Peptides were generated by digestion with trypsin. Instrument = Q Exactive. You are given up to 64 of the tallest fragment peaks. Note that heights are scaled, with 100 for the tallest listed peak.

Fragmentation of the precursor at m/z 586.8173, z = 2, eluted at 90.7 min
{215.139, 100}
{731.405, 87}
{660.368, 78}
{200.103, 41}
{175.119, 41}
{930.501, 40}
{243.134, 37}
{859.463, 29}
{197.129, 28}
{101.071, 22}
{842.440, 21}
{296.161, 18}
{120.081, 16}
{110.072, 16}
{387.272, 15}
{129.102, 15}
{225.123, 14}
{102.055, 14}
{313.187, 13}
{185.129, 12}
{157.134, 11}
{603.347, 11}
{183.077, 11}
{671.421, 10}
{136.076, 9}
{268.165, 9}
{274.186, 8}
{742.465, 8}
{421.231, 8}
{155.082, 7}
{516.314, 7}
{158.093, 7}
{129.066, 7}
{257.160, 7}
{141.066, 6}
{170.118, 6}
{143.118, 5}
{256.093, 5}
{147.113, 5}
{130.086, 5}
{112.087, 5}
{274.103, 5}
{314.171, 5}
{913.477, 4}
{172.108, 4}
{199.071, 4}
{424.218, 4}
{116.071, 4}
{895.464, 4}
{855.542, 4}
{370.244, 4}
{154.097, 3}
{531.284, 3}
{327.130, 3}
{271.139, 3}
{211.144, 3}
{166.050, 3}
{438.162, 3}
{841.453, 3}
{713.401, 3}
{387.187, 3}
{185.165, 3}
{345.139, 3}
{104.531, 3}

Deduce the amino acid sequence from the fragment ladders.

With m/z 586.8173 and charge 2+, the precursor has a neutral mass of 1171.620 Da.

y ladder from the C-terminus, baseline water + proton = 19.018:
y1 175.119: +156.101 = R
y2 274.186: +99.067 = V
y3 387.272: +113.086 = L/I
y4 516.314: +129.042 = E
y5 603.347: +87.033 = S
y6 660.368: +57.021 = G
y7 731.405: +71.037 = A
y8 859.463: +128.058 = Q
y9 930.501: +71.038 = A
Final y -> MH+: 242.13 = a gap (could be E + L/I, or K + N, in either order)

Start at 1.007 (a proton) and follow the b series from the N-terminus:
b2 243.134: +242.127 = a gap (could be E + L/I, or K + N, in either order)
b3 314.171: +71.037 = A

These steps get as far as [242.127 Da]AQAGSELVR, leaving the gaps open. Mass does not tell L from I, so L stands for either.

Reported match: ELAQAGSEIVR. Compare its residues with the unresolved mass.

Gap 242.127 -> EL (242.127)
Whole peptide: calculated 1171.620 Da, measured 1171.620.

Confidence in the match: 99%
Explained peaks:
175.12: y1 +R
274.19: y2 +V
387.27: y3 +I
516.31: y4 +E
603.35: y5 +S
660.37: y6 +G
731.41: y7 +A
859.46: y8 +Q
930.50: y9 +A
243.13: b2 +EL
314.17: b3 +A
158.09: y1-NH3
257.16: y2-NH3
370.24: y3-NH3
713.40: y7-H2O
841.45: y8-H2O
842.44: y8-NH3
421.23: y8-H2O++
913.48: y9-NH3
225.12: b2-H2O
296.16: b3-H2O
424.22: b4-H2O
102.06: a1
215.14: a2
129.07: int(AG)
157.13: int(LA-CO)
172.11: int(AQ-CO)
185.13: int(LA)
200.10: int(AQ)
256.09: int(GSE-H2O)
271.14: int(AQA)
274.10: int(GSE)
313.19: int(LAQ)
345.14: int(AGSE)
387.19: int(GSEI)
101.07: Imm-Q
112.09: Imm-R-NH3